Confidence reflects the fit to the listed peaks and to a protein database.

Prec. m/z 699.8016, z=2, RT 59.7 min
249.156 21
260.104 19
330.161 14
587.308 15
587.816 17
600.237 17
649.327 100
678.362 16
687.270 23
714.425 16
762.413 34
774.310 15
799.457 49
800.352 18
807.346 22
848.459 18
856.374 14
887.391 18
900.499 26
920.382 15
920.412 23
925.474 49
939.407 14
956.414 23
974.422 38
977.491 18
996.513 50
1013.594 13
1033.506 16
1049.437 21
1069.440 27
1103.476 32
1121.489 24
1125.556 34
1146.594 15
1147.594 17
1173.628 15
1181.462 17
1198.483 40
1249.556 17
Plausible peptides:
- SIEDFAHSSFQM - high, 99%
Theoretical neutral mass: 1397.5922 Da; Precursor mass error: -2.5 ppm; Intensity explained: 30%; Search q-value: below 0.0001; Specificity: one end was not made by the enzyme; Residues whose order the peaks leave open: S1-I2, D4-F5, A6-H7
Interpreted peaks: y10 (1198.48); b9 (974.42); b10-H2O (1103.48); y9 (1069.44); b10 (1121.49); b9-H2O (956.41); y7 (807.35); y2-H2O (260.10); b7 (800.35); b8 (887.39); b11 (1249.56); y10-NH3 (1181.46)

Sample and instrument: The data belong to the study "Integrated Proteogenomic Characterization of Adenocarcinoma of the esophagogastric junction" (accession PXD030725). Derived from Homo sapiens. Sample details: material: esophagogastric junction tissue. Digestion: trypsin. Acquisition instrument: autoflex.